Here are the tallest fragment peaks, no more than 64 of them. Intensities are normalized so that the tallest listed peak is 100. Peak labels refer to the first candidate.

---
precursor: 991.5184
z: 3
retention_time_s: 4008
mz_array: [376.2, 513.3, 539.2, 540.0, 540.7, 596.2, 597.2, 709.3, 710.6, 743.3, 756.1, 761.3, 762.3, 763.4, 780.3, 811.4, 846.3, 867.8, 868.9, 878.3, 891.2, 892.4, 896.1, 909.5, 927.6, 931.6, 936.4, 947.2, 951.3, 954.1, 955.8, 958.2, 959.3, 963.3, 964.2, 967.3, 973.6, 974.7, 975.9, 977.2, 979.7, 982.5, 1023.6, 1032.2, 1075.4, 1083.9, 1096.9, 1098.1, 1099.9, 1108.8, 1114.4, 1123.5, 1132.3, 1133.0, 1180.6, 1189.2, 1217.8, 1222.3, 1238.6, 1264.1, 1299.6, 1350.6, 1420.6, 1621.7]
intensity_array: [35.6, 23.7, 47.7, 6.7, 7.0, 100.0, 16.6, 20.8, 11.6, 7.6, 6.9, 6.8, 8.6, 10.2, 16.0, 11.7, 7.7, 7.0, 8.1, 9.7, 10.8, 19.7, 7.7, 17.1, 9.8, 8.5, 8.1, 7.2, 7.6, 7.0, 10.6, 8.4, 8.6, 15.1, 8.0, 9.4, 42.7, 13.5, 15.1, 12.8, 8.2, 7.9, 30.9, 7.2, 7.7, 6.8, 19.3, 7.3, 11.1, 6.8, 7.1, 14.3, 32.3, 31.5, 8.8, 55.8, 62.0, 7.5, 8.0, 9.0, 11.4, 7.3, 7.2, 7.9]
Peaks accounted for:
376.2  y1
539.2  y2
596.2  y3
709.3  y4
780.3  y5
909.5  y6
1123.5  y8
1238.6  y9
513.3  b3
892.4  b7
1350.6  b11
1621.7  b14
811.4  b14^2
975.9  b17^2
1096.9  b19^2
1132.3  b20^2
1189.2  b21^2
1217.8  b22^2
1299.6  b23^2
763.4  y5-NH3
1023.6  b18-H2O^2
762.3  y5-H2O or b13^2
597.2  y3 M+1
Assignment: [TMT6plex]-GPEPGPQPTMEGDVLDTLEALGYK[TMT6plex] [secure, 99%]
PTMs: a TMT 6/10/11-plex tag on the N-terminus and a TMT 6/10/11-plex tag on K24 | Calculated mass: 2971.5254 Da | Error: +2.7 ppm | Intensity explained: 59% | Cleavages seen: 13 of 23 | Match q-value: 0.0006 | Source protein: Protein FAM98B (FAM98B, Q52LJ0) | Residues: 3-26 | Stretches of unproven order: G1-E3, P4-Q7, P8-E11, G12-V14

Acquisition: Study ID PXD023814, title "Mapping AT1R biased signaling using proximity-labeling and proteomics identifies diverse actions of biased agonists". Origin (species): Homo sapiens. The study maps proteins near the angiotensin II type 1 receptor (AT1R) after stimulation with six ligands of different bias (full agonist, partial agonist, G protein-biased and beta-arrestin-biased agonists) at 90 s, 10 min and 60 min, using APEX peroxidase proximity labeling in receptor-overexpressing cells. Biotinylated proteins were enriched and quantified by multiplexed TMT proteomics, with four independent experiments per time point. Conditions of this sample: material: cells (streptavidin-enriched proximity-labeled proteins); genotype: doxycycline-inducible AT1R-APEX overexpression; extract: biotin-streptavidin enrichment; method: TMT multiplexed labeling, Orbitrap. The proteins had been digested by trypsin. The spectra were recorded with CID fragmentation. Expect fragment mass errors of up to 0.5 m/z.